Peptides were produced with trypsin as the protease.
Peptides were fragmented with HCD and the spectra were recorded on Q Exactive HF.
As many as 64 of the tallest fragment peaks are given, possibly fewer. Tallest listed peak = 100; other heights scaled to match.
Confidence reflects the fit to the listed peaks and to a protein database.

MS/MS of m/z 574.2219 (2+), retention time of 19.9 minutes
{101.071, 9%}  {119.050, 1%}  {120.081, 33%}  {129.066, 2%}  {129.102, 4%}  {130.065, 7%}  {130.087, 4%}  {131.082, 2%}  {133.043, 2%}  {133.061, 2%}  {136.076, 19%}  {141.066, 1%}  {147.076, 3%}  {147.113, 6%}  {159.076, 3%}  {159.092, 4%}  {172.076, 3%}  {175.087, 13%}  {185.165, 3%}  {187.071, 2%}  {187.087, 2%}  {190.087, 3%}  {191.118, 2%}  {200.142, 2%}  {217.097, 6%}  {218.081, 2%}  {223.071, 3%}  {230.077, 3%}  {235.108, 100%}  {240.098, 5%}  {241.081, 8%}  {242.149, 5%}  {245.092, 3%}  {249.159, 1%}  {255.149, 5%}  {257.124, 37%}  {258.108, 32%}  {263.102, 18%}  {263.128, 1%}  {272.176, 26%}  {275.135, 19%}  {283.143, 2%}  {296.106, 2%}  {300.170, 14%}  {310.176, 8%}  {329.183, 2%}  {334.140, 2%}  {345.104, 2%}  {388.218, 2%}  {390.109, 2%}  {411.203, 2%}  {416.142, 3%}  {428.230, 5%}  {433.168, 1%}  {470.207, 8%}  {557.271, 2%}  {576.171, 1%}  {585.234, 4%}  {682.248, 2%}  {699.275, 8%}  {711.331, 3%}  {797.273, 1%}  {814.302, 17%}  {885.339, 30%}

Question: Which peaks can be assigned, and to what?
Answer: a2 at 235.108 | imm F at 120.081 | y7 at 885.339 | imm Y at 136.076 | b2 at 263.102 | y6 at 814.302 | y3 at 470.207 | y5 at 699.275 | y2 at 310.176 | y1 at 147.113 | y4 at 585.234 | y1-NH3 at 130.087 | y1-H2O at 129.102 | int ADND at 416.142 | int DN at 230.077 | b2-H2O at 245.092 | int AD-CO at 159.076 | int DND at 345.104 | imm C(cam) at 133.043 | int NDC(cam) at 390.109 | int AD at 187.071 | y5-NH3 at 682.248 | b3 at 334.140 | y6-NH3 at 797.273

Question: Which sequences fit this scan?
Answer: DFADNDC(cam)YK [near certain, 99%]

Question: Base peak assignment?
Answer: The peak at m/z 235.108 comes from a2, that is, the first 2 residues (DF), charge 1+, minus CO.

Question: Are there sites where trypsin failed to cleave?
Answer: Zero missed sites.

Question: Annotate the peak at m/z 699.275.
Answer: m/z 699.275 is labelled y5, which refers to the last 5 residues (NDCYK), charge 1+.

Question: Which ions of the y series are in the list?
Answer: y1, y2, y3, y4, y5, y6 and y7.